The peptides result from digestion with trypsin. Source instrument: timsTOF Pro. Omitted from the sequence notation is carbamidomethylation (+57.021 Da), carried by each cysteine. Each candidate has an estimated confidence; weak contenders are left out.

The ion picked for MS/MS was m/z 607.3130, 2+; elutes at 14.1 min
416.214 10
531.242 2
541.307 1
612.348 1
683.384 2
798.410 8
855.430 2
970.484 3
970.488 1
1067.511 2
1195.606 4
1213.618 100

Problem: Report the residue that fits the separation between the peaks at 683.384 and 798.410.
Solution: A residue mass of 115.027, that of aspartate (D), matches the observed gap of 115.026.

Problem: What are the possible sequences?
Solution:
1. SRPTVAADGPDK, confident, 99%

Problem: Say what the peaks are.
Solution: y4+ at 416.214, y5+ at 531.242, y10+ at 970.484, b5+ at 541.307, b6+ at 612.348, b7+ at 683.384, b8+ at 798.410, b9+ at 855.430, b11+ at 1067.511, precursor+ at 1213.618

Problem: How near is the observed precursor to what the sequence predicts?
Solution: m/z (calc) = 607.3122; error = +1.3 ppm.

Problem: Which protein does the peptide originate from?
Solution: Proline iminopeptidase (CCNA_01567, A0A0H3C8E6), residues 89 to 100.

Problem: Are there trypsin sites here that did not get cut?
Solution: No.

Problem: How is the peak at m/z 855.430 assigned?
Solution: m/z: 855.430 | Ion: b9+ | Description: the first 9 residues (SRPTVAADG), charge 1+